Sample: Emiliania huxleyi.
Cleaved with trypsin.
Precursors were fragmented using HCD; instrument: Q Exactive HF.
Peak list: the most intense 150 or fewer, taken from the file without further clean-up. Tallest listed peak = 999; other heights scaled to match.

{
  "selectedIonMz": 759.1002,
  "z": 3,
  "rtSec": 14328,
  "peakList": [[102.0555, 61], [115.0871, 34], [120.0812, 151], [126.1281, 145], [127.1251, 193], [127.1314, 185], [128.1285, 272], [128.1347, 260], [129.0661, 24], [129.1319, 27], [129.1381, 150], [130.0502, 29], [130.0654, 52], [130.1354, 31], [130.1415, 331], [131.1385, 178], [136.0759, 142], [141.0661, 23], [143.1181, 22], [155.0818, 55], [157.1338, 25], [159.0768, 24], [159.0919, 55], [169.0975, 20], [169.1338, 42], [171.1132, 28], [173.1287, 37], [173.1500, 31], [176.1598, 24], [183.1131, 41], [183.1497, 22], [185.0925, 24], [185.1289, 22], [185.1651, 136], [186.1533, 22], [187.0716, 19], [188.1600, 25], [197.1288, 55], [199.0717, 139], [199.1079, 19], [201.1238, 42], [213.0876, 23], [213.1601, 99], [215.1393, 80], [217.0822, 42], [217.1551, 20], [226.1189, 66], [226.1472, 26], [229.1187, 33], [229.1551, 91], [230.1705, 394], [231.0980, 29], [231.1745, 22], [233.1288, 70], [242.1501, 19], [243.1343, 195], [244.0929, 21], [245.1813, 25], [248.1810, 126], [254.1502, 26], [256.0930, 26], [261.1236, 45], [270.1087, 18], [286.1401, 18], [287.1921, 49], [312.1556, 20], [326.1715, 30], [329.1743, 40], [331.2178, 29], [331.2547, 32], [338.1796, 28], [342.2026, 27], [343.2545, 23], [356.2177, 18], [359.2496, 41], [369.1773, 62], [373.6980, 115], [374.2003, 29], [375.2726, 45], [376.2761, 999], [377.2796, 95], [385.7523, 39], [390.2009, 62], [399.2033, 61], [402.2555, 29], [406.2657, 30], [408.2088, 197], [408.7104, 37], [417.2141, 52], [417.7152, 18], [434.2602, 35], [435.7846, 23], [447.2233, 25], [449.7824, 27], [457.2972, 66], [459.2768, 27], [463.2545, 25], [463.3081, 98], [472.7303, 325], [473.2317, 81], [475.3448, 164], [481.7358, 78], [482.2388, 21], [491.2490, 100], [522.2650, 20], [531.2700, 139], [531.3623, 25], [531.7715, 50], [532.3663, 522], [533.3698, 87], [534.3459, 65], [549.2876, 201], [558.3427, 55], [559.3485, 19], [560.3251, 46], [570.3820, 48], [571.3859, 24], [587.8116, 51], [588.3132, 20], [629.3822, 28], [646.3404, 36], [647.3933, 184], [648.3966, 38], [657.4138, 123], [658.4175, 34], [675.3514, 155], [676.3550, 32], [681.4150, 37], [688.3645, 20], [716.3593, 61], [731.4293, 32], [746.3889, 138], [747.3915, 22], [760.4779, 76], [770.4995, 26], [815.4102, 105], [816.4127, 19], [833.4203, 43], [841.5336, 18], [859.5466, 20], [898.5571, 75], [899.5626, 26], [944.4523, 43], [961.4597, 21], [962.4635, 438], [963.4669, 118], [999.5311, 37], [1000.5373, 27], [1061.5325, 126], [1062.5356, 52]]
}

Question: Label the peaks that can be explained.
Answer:
102.06 immonium E
126.13 reporter
127.13 reporter
127.13 reporter
128.13 reporter
128.13 reporter
129.13 reporter
129.14 reporter
130.14 reporter
130.14 reporter
131.14 reporter
230.17 tag ion
231.17 tag ion 13C
286.14 int. LDG
331.22 b1
342.20 int. EVL
356.22 int. LEL
359.25 y1-NH3
376.28 y1
377.28 y1 13C
402.26 b2
459.28 b3
475.34 y2
532.37 y3
533.37 y3 13C
560.33 b4
629.38 y4-H2O
647.39 y4
648.40 y4 13C
657.41 y10^2+
675.35 b5
676.36 b5 13C
746.39 b6
747.39 b6 13C
815.41 b7-H2O
816.41 b7-H2O 13C
833.42 b7
841.53 y6-H2O
859.55 y6
944.45 b8-H2O
962.46 b8
963.47 b8 13C
1061.53 b9
1062.54 b9 13C

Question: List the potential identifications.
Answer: [TMT6plex]-TAGTDASEVLELVLDGVK[TMT6plex]
Match confidence: 0.99